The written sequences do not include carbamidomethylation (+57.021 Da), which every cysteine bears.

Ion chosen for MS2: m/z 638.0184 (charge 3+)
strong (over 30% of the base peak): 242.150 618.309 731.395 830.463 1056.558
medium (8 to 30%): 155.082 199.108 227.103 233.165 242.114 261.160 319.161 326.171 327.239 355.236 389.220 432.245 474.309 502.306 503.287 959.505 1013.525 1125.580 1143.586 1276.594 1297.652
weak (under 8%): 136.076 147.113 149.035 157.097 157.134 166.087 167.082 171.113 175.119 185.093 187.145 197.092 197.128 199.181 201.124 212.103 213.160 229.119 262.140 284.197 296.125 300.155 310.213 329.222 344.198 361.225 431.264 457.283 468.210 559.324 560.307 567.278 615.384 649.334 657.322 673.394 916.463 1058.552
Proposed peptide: AGLIFIGPSPEVIDALGDK (99%)
Elemental formula: C88H142N20O27
Error: -1.0 ppm
Source protein: Pyruvate carboxylase (SMACR_05967, A0A8S8ZUM7)
Protein positions: 121-139
Taxon: Sordaria macrospora
Measured neutral mass: 1911.033 Da
Peaks accounted for: 1056.558 (y10); 731.395 (y7); 830.463 (y8); 618.309 (y6); 242.150 (b3); 503.287 (y5); 227.103 (internal-PE); 319.161 (y3); 233.165 (internal-IF-CO); 502.306 (b5); 959.505 (y9); 1125.580 (y11-H2O); 327.239 (a4); 355.236 (b4); 474.309 (a5); 242.114 (internal-GPS); 432.245 (y4); 326.171 (internal-PEV); 1143.586 (y11); 199.108 (internal-PE-CO); 261.160 (internal-IF); 1297.652 (y13); 155.082 (internal-GP); 147.113 (y1); 201.124 (internal-EV-CO); 185.093 (internal-PS); 300.155 (internal-IDA); 615.384 (b6); 157.097 (internal-PS-CO); 229.119 (internal-EV); 262.140 (y2); 284.197 (internal-GLI); 167.082 (internal-PS-H2O); 649.334 (y13++); 431.264 (internal-GLIF); 171.113 (internal-GL); 213.160 (internal-VI)

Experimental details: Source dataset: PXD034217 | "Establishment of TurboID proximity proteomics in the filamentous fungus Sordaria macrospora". The material is from Sordaria macrospora. Conditions of this sample: material: mycelium; medium: Sordaria Westergaard's medium with 50 nM biotin and 40 mg/L arginine; time: 4 days growth; treatment: biotin boost 10 µM, 30 min; extract: biotin affinity purification (Strep-Tactin). The proteins were cleaved with trypsin. Instrument = Q Exactive HF. Fragment peaks have been charge-reduced to 1+ wherever their charge could be determined.